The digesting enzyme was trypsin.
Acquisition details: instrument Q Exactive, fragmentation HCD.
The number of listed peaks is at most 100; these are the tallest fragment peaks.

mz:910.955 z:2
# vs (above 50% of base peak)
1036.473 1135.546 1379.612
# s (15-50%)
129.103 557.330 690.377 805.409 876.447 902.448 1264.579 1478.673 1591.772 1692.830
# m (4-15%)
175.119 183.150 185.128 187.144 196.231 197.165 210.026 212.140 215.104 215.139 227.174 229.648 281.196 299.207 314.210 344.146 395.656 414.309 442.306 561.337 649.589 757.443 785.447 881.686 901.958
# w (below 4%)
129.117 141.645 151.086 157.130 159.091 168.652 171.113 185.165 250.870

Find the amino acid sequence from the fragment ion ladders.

Precursor record: m/z 910.955 | charge 2+ | neutral mass 1819.895 Da.

We read the y series from the C-terminus, starting from water plus a proton (19.018):
y1 175.119: +156.101 = R
y ion 561.337: +386.218 = a stretch that the mass alone does not identify
y ion 690.377: +129.040 = E
y ion 805.409: +115.032 = D
y ion 876.447: +71.038 = A
y ion 1036.473: +160.026 = C(+57.02)
y ion 1135.546: +99.073 = V
y ion 1264.579: +129.033 = E
y ion 1379.612: +115.033 = D
y ion 1478.673: +99.061 = V
y ion 1591.772: +113.099 = L/I
y ion 1692.830: +101.058 = T
Step from the final y ion to the whole peptide (MH+): 128.07 = K

Start at 1.007 (a proton) and follow the b series from the N-terminus:
b ion 442.306: +441.299 = a stretch that the mass alone does not identify
b ion 557.330: +115.024 = D
b ion 785.447: +228.117 = a gap, perhaps D + L/I, or E + V

So far the sequence reads KTLVDEVC(cam)ADE<gap 386.218>R, with masses in place of the unread parts. I and L are not distinguished.

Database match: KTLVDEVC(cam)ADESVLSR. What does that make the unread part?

- SVLS: calculated 386.217, observed 386.218
Calculated mass 1819.899 Da; observed 1819.895 Da.

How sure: 99%
Annotation:
mz,ion
175.119,y1
187.144,int TL-28
212.140,b2-18
215.104,int VD
215.139,int TL
314.210,int TLV
344.146,int VDE
414.309,a4
442.306,b4
557.330,b5
561.337,y5
690.377,y6
757.443,a7
785.447,b7
805.409,y7
876.447,y8
901.958,precursor-18^2+
902.448,precursor-17^2+
1036.473,y9
1135.546,y10
1264.579,y11
1379.612,y12
1478.673,y13
1591.772,y14
1692.830,y15